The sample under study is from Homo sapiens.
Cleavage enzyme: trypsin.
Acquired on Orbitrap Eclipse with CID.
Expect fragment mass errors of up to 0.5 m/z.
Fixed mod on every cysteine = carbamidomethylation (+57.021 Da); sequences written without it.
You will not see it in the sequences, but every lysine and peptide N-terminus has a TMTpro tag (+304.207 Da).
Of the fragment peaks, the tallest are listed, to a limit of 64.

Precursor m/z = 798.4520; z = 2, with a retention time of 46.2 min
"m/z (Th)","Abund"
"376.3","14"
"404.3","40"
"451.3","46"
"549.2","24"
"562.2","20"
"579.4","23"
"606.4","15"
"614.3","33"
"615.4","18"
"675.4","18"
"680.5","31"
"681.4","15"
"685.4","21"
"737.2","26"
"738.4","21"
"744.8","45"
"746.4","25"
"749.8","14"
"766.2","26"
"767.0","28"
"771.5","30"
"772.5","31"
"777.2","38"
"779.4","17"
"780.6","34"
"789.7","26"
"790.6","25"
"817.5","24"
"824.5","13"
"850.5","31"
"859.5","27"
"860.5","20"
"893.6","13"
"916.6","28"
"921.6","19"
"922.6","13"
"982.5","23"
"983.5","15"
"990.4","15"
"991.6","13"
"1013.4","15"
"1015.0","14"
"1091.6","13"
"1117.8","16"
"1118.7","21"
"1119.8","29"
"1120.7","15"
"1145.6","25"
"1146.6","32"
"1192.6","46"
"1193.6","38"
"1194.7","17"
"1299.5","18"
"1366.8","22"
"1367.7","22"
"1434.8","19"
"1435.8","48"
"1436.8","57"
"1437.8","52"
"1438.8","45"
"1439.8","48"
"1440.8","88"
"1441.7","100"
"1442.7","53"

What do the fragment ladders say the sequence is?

Precursor record: m/z 798.4520 | charge 2+ | neutral mass 1594.889 Da.

y series, C-terminal end first, starting from the mass of water plus a proton (19.018):
y1 451.3: +432.3 = K(+304.21)
y2 614.3: +163.0 = Y
y3 685.4: +71.1 = A
y4 772.5: +87.1 = S
y5 859.5: +87.0 = S
y6 990.4: +130.9 = M
y7 1091.6: +101.2 = T
y8 1192.6: +101.0 = T
Last y -> MH+ (whole peptide): 403.3 = V with the terminal +304.21

b ions, from the N-terminus, starting at a proton (1.007):
b1 404.3: +403.3 = V with the terminal +304.21
b3 606.4: +202.1 = a gap that may be A + M, or D + S, or T + T (this step gives no order)
b5 824.5: +218.1 = a gap that may be A + F, or A + M(+15.99), or M + S (this step gives no order)
b7 982.5: +158.0 = a gap that may be A + S, or G + T (this step gives no order)
b8 1145.6: +163.1 = Y
From the end of the b ladder to the whole peptide (MH+, less water): 432.3 = K(+304.21)

The match is VTTMSSAYK (calculated mass 1594.889 Da).

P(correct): 99%
Matched peaks:
mz,ion
451.3,y(1)
614.3,y(2)
685.4,y(3)
772.5,y(4)
859.5,y(5)
990.4,y(6)
1091.6,y(7)
1192.6,y(8)
404.3,b(1)
606.4,b(3)
824.5,b(5)
982.5,b(7)
1145.6,b(8)
376.3,a(1)
789.7,parent-H2O²⁺
983.5,b(7)+i
1193.6,y(8)+i